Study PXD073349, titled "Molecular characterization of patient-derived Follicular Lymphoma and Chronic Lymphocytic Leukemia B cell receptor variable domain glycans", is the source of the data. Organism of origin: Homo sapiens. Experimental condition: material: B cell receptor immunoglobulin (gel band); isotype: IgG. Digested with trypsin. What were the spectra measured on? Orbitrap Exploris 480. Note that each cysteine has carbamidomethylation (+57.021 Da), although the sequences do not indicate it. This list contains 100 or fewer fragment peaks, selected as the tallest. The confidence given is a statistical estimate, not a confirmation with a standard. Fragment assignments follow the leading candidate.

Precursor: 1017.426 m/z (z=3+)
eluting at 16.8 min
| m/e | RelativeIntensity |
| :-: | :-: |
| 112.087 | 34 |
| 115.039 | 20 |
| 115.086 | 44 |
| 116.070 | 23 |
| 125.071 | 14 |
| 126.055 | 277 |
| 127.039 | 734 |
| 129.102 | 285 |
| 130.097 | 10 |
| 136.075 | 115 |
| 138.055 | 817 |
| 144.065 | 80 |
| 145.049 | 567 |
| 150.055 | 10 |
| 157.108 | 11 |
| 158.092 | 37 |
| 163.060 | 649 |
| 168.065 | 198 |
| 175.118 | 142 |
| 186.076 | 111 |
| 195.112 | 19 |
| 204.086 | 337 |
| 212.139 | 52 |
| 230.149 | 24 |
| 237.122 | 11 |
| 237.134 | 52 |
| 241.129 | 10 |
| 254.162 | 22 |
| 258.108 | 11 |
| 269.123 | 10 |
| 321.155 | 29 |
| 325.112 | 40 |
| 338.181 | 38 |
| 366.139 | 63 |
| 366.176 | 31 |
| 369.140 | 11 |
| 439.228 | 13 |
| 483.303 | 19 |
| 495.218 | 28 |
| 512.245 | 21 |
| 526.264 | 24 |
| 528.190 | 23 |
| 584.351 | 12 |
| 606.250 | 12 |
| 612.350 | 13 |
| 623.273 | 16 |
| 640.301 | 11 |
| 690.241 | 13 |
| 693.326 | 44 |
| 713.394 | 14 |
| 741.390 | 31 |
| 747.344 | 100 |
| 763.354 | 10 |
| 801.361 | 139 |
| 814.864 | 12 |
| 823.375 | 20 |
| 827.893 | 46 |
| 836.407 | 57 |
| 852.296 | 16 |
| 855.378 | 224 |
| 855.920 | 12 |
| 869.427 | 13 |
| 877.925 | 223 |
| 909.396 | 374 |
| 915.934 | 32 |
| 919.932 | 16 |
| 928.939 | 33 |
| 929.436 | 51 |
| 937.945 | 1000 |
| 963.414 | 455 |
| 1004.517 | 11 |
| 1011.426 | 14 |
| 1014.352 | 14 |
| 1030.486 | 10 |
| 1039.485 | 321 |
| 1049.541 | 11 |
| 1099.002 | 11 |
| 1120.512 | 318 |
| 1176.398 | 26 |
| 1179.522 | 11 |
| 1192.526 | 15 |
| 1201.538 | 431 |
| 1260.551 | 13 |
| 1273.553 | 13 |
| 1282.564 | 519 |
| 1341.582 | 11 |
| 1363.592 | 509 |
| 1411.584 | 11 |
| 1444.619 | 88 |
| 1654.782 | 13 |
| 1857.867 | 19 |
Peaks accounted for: 175.118 y1 +R, 338.181 y2 +Y, 439.228 y3 +T, 526.264 y4 +S, 640.301 y5 +N, 230.149 b2 +TK, 483.303 b4 +PR, 612.350 b5 +E, 741.390 b6 +E, 157.108 y1-18, 158.092 y1-17, 321.155 y2-17, 623.273 y5-17, 212.139 b2-18, 584.351 a5, 713.394 a6, 138.055 oxonium HexNAc fragment, 144.065 oxonium HexNAc fragment, 168.065 oxonium HexNAc-2H2O, 186.076 oxonium HexNAc-H2O, 204.086 oxonium HexNAc, 366.139 oxonium HexHexNAc, 528.190 oxonium Hex2HexNAc, 693.326 Y2^3, 747.344 Y3^3, 801.361 Y4^3, 836.407 Y0^2, 855.378 Y5^3, 937.945 Y1^2, 1039.485 Y2^2, 1120.512 Y3^2, 1201.538 Y4^2, 1282.564 Y5^2, 254.162 int. PR, 258.108 int. EQ, 512.245 int. PREE, 112.087 immonium R-17, 136.075 immonium Y
First choice: TKPREEQYN[+1378.4757]STYR (confidence 0.90)
Modifications: an N-glycan of composition HexNAc2Hex6 on N9; Elemental formula: C123H196N24O65; Measured neutral mass: 3049.256 Da; Order taken from the database: T1-K2, P3-R4, Q7-Y8